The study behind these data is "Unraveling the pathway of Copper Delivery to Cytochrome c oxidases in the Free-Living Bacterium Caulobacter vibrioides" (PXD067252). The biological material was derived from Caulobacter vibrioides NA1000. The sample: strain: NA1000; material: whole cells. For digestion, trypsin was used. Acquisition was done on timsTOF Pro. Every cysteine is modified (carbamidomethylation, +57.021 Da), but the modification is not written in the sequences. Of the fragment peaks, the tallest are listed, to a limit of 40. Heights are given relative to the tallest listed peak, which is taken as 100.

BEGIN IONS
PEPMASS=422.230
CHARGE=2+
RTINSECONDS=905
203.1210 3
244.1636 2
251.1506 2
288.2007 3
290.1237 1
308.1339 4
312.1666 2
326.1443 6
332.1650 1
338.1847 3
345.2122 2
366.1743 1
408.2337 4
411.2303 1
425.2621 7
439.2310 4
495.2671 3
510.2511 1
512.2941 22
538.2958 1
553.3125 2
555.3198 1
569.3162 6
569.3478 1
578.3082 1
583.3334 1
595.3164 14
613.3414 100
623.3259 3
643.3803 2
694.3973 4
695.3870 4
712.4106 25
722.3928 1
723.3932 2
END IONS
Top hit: MVTSHLR - confident, 99%
Formula: C35H62N12O10S | Calculated mass: 842.4433 Da | Bond coverage: 5 of 6 | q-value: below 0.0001 | Organism: Caulobacter vibrioides | Observed mass: 842.445 Da
Marked peaks: a2 = 203.1210, HL internal = 251.1506, y2 = 288.2007, TSH-H2O internal = 308.1339, TSH internal = 326.1443, b3 = 332.1650, SHL internal = 338.1847, y3-NH3 = 408.2337, y3 = 425.2621, TSHL internal = 439.2310, y4-NH3 = 495.2671, y4 = 512.2941, y5 = 613.3414, y6-H2O = 694.3973, y6-NH3 = 695.3870, y6 = 712.4106